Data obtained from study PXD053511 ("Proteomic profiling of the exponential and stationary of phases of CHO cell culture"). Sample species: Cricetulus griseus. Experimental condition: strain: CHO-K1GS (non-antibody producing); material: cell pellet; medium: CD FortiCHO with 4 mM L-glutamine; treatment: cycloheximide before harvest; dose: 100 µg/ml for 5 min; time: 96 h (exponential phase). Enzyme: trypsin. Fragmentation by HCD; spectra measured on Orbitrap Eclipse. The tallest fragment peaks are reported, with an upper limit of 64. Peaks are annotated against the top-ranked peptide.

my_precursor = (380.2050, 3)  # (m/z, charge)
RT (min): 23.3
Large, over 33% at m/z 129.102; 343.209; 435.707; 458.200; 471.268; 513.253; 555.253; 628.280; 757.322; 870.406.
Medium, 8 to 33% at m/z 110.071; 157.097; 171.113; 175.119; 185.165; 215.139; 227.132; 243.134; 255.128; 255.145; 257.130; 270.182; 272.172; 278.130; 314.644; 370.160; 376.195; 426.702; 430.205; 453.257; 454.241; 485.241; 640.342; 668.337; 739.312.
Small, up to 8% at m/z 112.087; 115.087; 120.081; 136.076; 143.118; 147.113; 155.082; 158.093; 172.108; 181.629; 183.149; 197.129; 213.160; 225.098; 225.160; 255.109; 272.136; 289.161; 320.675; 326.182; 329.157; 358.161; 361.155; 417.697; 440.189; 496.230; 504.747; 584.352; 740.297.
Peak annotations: 175.119 (y1 +R), 272.172 (y2 +P), 343.209 (y3 +A), 172.108 (y3++), 471.268 (y4 +Q), 584.352 (y5 +L), 272.136 (b2 +DR), 329.157 (b3 +G), 458.200 (b4 +E), 555.253 (b5 +P), 278.130 (b5++), 668.337 (b6 +L), 158.093 (y1-NH3), 255.145 (y2-NH3), 326.182 (y3-NH3), 453.257 (y4-H2O), 454.241 (y4-NH3), 255.109 (b2-NH3), 440.189 (b4-H2O), 430.205 (a4), 640.342 (a6), 112.087 (imm R-NH3)
Peptide: DRGEPLQAPR
Certainty: high, 99%
Modified residues: none | Elemental formula: C47H79N17O16 | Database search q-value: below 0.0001 | Order not shown by the fragments: D1-R2
Probably mixed in: LGVIEDHSNR, charge 3, m/z 380.53; its peaks: 171.113 (b2), 270.182 (b3), 289.161 (y2), 376.195 (y3), 513.253 (y4), 628.280 (y5), 757.322 (y6), 870.406 (y7)